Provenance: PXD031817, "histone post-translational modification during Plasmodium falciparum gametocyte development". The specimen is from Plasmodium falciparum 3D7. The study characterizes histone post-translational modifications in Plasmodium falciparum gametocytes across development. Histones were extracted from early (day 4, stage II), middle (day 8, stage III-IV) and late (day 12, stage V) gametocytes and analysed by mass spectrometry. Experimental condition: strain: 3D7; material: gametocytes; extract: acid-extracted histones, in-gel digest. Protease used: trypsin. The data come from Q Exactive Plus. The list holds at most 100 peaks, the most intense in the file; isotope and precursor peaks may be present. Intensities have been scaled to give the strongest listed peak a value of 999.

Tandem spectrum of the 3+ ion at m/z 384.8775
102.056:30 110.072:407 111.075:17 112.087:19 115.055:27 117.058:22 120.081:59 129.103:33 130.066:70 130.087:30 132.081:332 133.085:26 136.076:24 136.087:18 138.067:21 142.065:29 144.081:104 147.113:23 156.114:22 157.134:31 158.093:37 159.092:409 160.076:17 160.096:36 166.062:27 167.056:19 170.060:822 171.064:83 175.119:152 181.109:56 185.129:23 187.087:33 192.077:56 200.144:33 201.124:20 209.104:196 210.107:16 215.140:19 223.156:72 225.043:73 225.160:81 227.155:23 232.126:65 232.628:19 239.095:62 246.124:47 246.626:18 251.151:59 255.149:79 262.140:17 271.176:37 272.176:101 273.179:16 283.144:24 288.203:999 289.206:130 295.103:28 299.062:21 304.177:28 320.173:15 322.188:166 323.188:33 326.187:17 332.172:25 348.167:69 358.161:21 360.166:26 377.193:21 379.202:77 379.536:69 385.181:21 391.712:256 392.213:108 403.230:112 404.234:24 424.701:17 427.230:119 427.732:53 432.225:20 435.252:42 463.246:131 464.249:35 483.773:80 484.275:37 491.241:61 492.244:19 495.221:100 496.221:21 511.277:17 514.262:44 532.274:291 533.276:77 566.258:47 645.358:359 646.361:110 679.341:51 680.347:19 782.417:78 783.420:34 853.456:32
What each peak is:
imm. E: 102.056
imm. H: 110.072
imm. H isotope: 111.075
imm. R-NH3: 112.087
int. IA-CO: 157.134
y1-NH3: 158.093
imm. W: 159.092
imm. W isotope: 160.096
y1: 175.119
int. AH-CO: 181.109
int. IA: 185.129
int. AH: 209.104
int. AH isotope: 210.107
int. HI-CO: 223.156
int. HI: 251.151
y2-NH3: 271.176
a2: 272.176
a2 isotope: 273.179
y2: 288.203
y2 isotope: 289.206
int. IAH: 322.188
int. IAH isotope: 323.188
int. IED: 358.161
precursor-NH3³⁺: 379.202
precursor-NH3³⁺ isotope: 379.536
y6²⁺: 391.712
y6²⁺ isotope: 392.213
y3: 403.230
y3 isotope: 404.234
y7²⁺: 427.230
y7²⁺ isotope: 427.732
y8²⁺: 483.773
y8²⁺ isotope: 484.275
int. HIED: 495.221
int. HIED isotope: 496.221
y4-H2O: 514.262
y4: 532.274
y4 isotope: 533.276
y5: 645.358
y5 isotope: 646.361
y6: 782.417
y6 isotope: 783.420
y7: 853.456
Best candidate: WIAHIEDLR
ID confidence: 99%
Other contenders: none
Mods: none
Elemental formula: C53H81N15O14
Monoisotopic mass: 1151.6087 Da
Error: +1.7 ppm
Bond coverage: 8 of 8
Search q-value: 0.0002
Protein: ATP synthase F0 subunit d-like protein, putative (PF3D7_0311800, O77349)
Residues: 257-265
Measured neutral mass: 1151.611 Da
Residues whose order the peaks leave open: none